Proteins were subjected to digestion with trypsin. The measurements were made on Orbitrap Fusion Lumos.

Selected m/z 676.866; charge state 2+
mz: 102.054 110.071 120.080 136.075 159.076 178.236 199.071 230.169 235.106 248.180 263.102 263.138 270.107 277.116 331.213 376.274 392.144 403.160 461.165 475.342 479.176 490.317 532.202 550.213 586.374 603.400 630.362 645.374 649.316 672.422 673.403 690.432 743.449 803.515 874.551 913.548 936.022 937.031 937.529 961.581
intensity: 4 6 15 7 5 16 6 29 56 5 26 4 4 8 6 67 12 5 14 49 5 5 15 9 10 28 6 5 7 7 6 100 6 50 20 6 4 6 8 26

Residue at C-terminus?
That is lysine (K).

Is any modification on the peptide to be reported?
Yes - a TMT 6/10/11-plex tag on K10.

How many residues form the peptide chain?
It contains 10 residues.

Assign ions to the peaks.
376.274: y1, 475.342: y2, 603.400: y3, 690.432: y4, 803.515: y5, 874.551: y6, 961.581: y7, 263.102: b2, 392.144: b3, 479.176: b4, 550.213: b5, 586.374: y3-NH3, 672.422: y4-H2O, 673.403: y4-NH3, 461.165: b4-H2O, 532.202: b5-H2O, 235.106: a2, 159.076: int. SA, 277.116: int. FE, 102.054: imm. E, 120.080: imm. F, 230.169: tag ion

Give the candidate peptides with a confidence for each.
* DFESALSQVK[TMT6plex]	99%

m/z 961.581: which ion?
The annotation at m/z 961.581 is y7, which stands for the last 7 residues (SALSQVK), charge 1+.

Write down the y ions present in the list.
y1, y2, y3, y4, y5, y6 and y7.

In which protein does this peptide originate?
Enoyl-CoA delta isomerase 2 (ECI2, A0ABI8A2R4), residues 108 to 117.